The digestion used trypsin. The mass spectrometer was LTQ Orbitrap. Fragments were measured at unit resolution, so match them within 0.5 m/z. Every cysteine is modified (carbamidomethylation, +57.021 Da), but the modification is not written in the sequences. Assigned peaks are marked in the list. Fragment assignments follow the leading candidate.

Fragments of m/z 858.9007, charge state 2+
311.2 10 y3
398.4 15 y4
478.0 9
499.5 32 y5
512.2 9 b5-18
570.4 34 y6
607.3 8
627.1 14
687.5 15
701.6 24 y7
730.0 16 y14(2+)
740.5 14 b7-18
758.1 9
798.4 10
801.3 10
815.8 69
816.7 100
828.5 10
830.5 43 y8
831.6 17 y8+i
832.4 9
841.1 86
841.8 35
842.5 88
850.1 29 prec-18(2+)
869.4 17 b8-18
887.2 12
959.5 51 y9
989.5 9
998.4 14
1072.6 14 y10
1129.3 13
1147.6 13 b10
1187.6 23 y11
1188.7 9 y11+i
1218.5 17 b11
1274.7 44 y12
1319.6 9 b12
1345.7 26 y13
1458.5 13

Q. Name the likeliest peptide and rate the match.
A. EELASDLEEMATSSAK(+6) (prob. 0.99)

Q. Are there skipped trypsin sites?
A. No missed sites.

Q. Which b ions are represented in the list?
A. b10, b11 and b12.